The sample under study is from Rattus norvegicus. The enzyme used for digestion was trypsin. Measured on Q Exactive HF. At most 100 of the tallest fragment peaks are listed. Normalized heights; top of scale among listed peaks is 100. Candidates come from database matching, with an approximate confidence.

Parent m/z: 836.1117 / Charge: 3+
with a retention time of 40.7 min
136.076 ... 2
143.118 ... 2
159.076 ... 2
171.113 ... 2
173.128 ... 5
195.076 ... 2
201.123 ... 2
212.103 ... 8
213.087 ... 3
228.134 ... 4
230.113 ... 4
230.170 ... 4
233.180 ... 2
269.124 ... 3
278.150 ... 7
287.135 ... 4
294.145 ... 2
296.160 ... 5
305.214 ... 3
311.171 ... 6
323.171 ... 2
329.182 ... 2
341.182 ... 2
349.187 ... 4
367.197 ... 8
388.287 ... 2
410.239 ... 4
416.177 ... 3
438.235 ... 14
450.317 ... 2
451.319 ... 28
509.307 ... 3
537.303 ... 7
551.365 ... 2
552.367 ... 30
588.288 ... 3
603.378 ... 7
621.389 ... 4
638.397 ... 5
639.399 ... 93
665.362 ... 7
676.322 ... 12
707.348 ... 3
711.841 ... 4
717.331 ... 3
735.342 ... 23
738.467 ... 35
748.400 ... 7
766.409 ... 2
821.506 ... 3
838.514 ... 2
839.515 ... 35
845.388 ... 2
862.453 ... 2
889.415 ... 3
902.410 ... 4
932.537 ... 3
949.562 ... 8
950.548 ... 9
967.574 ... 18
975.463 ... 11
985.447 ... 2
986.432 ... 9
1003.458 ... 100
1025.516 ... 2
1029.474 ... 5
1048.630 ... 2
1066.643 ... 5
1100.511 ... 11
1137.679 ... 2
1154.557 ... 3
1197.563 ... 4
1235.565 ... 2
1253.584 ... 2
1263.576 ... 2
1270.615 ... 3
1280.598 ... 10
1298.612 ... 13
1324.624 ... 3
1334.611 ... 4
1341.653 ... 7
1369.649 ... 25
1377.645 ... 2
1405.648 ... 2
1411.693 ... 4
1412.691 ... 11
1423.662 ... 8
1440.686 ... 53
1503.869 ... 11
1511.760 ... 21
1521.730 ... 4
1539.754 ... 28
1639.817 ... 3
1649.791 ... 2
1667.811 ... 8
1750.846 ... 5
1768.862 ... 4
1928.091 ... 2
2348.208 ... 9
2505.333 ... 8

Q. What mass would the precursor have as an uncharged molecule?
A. Neutral mass: 2505.313 Da; formula: (m/z − 1.00728) × 3.

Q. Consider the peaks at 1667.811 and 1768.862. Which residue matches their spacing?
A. The gap equals 101.051 and corresponds to threonine (T), which has a residue mass of 101.048.

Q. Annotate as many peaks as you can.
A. 451.319 [y1], 552.367 [y2], 639.399 [y3], 738.467 [y4], 839.515 [y5], 967.574 [y6], 1066.643 [y7], 1137.679 [y8], 1503.869 [y12], 1928.091 [y16], 159.076 [b2], 287.135 [b3], 416.177 [b4], 735.342 [b6], 889.415 [b8], 1003.458 [b9], 1100.511 [b10], 1197.563 [b11], 1298.612 [b12], 1369.649 [b13], 1440.686 [b14], 1539.754 [b15], 1667.811 [b16], 1768.862 [b17], 621.389 [y3-H2O], 821.506 [y5-H2O], 949.562 [y6-H2O], 950.548 [y6-NH3], 1048.630 [y7-H2O], 269.124 [b3-H2O], 717.331 [b6-H2O], 985.447 [b9-H2O], 986.432 [b9-NH3], 1280.598 [b12-H2O], 676.322 [b13-H2O^2+], 1423.662 [b14-NH3], 711.841 [b14-H2O^2+], 1521.730 [b15-H2O], 1649.791 [b16-H2O], 1750.846 [b17-H2O], 707.348 [a6], 975.463 [a9], 1270.615 [a12], 1341.653 [a13], 1412.691 [a14], 1511.760 [a15], 1639.817 [a16], 143.118 [int. AV-CO], 171.113 [int. AV], 173.128 [int. TV-CO], 201.123 [int. TV], 212.103 [int. NP], 228.134 [int. VQ], 230.113 [int. QT], 278.150 [int. PPT-H2O], 296.160 [int. PPT], 311.171 [int. VQT-H2O], 329.182 [int. VQT], 341.182 [int. PTAA], 367.197 [int. PPTA], 438.235 [int. PPTAA], 537.303 [int. PPTAAV], 136.076 [imm(Y)], 305.214 [intact tag]

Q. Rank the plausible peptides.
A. {"TGQEYRPGNPPTAAVQTVSTK[TMTpro]": "99%"}

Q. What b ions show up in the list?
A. b2, b3, b4, b6, b8, b9, b10, b11, b12, b13, b14, b15, b16 and b17.

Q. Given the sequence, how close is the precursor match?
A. The theoretical m/z is 836.1122, which gives an error of -0.6 ppm.

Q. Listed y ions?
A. y1, y2, y3, y4, y5, y6, y7, y8, y12 and y16.